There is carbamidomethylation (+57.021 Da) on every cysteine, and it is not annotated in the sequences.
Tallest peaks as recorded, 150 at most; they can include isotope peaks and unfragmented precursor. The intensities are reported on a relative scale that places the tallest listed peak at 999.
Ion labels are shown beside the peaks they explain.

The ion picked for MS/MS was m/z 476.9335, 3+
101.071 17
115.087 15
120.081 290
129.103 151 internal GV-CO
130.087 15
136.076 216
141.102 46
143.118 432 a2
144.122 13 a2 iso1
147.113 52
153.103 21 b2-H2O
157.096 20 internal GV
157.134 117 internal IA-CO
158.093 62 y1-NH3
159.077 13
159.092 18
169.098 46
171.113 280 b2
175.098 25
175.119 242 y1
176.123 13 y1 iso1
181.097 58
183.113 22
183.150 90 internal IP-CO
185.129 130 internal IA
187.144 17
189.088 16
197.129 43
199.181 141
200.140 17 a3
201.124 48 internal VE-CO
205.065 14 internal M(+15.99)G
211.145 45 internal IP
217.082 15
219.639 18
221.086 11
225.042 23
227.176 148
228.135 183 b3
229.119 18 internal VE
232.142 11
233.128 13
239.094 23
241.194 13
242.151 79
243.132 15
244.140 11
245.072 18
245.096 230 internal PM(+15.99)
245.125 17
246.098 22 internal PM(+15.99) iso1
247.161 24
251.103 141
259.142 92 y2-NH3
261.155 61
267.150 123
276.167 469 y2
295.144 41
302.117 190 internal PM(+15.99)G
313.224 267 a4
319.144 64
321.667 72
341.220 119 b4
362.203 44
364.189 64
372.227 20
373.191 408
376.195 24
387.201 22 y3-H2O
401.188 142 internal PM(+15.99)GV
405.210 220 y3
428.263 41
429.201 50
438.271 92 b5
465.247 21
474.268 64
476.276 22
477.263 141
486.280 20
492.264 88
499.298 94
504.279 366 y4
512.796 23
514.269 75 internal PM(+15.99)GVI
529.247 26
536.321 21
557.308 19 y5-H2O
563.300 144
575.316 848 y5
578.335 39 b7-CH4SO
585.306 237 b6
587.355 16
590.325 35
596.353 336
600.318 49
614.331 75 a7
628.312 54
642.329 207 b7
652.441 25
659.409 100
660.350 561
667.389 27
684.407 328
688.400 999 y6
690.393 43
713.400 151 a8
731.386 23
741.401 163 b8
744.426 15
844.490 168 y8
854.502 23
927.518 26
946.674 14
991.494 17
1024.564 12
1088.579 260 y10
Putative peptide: LGGIPM(+15.99)GVIAVETR (almost certain)
Precursor error: -1.4 ppm | Intensity explained: 60% | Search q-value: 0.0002 | From protein: Biotin carboxylase (SMACR_09567, A0A8S8ZG96) | Protein positions: 1907-1920 | Species: Sordaria macrospora | Neutral mass: 1427.779 Da

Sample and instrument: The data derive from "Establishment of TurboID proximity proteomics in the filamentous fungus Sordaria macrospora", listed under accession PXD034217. The biological source of the sample is Sordaria macrospora. Recorded for this sample: material: mycelium; medium: Sordaria Westergaard's medium with 50 nM biotin and 40 mg/L arginine; time: 4 days growth; treatment: biotin boost 10 µM, 30 min; extract: biotin affinity purification (Strep-Tactin). Digestion was done with trypsin. These spectra were measured on Q Exactive HF. These are deconvoluted peaks, so an ion of higher charge, the precursor included, can appear at its 1+ m/z.